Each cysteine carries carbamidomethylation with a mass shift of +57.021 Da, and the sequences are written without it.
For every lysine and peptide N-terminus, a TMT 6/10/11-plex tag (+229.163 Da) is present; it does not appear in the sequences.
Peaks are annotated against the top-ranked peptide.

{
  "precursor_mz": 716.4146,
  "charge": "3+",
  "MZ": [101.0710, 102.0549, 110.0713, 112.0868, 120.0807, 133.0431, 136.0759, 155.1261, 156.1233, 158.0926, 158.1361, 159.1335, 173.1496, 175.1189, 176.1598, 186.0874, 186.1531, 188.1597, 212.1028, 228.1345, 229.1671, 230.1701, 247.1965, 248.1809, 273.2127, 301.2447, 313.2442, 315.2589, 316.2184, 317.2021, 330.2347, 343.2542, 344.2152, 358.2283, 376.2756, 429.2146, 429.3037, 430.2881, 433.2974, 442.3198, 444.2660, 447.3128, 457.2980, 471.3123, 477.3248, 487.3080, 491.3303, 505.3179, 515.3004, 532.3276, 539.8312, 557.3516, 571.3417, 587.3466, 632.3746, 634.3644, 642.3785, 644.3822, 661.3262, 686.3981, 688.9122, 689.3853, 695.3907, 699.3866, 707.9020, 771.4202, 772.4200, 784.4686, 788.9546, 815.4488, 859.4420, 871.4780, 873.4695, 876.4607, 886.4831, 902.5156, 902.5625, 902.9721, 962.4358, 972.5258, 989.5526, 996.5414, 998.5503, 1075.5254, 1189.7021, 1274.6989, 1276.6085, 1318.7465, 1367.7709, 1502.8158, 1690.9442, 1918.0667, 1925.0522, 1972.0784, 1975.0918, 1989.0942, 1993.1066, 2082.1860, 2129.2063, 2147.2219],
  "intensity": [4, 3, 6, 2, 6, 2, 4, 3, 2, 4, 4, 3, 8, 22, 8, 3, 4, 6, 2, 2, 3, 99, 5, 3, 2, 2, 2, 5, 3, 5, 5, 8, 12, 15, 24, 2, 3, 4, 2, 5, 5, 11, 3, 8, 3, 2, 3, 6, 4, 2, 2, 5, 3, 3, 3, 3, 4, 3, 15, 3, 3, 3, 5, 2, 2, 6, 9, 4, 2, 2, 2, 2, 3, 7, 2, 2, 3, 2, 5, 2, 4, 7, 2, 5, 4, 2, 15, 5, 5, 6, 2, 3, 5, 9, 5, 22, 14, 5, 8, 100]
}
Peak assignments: 102.0549 = Imm-E; 230.1701 = tag ion; 316.2184 = a1; 344.2152 = b1; 376.2756 = y1; 429.3037 = a2; 457.2980 = b2; 487.3080 = y2-H2O; 505.3179 = y2; 539.8312 = y5++; 571.3417 = b3; 632.3746 = y7++; 634.3644 = y3; 642.3785 = b4; 688.9122 = y8++; 771.4202 = b5; 788.9546 = y10++; 886.4831 = b12++; 902.5156 = y12++; 998.5503 = b7; 1690.9442 = y11; 2147.2219 = p
Top hit: NLNAELNASKEEK (confidence 0.90)
Formula: C84[13C]12H162N21[15N]3O30 | Calculated monoisotopic mass: 2146.2202 Da | Matched intensity: 42% | Bond coverage: 11 of 12 | Precursor neutral mass: 2146.222 Da | Residues the ladder does not order: S9-K10

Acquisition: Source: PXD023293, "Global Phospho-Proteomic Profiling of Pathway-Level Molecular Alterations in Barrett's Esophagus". The sample comes from Homo sapiens. Experimental condition: material: esophageal biopsy; multiplexed: Barrett's esophagus, paired adjacent normal and non-Barrett's control biopsies. Proteolysis: trypsin. The instrument was Q Exactive HF-X. Fragments with a clear isotope pattern were recalculated as singly charged ions.